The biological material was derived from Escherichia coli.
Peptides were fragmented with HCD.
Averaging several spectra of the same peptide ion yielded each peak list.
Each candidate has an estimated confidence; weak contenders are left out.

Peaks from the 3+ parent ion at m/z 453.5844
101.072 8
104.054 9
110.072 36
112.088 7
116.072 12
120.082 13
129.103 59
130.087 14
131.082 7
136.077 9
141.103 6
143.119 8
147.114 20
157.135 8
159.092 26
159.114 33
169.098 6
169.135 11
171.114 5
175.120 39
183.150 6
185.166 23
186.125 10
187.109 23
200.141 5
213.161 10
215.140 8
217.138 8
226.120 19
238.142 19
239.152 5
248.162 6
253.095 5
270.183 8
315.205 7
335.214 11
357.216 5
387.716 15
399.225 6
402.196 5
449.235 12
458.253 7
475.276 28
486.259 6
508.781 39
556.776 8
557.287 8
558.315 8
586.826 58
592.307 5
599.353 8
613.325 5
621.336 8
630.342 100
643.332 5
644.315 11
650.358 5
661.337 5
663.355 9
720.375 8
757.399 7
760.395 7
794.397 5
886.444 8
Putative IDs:
- VSGVIEIADGSRR (confident, 99%)
Modifications: none
Formula: C56H99N19O20
Monoisotopic mass: 1357.7314 Da
Cleavages seen: 8 of 12
Protein match: Protein SopB (sopB, P62558)
Location: 110-122
Protein's organism: Escherichia coli
Order taken from the database: I5-E6, A8-D9, G10-R12
Explained peaks:
mz,ion
112.088,imm(R-NH3)
159.114,a2+
169.098,b2-H2O+
175.120,y1+
185.166,internal-VI-CO
187.109,b2+
213.161,internal-VI
226.120,b3-H2O+
238.142,y4++
270.183,internal-GVI
357.216,internal-SGVI
387.716,y7++
399.225,internal-GVIE
458.253,y4-NH3+
475.276,y4+
508.781,y9++
558.315,y10++
586.826,y11++
621.336,y12-H2O++
630.342,y12++
643.332,y6-H2O+
644.315,y6-NH3+
661.337,y6+
757.399,y7-NH3+
886.444,y8-NH3+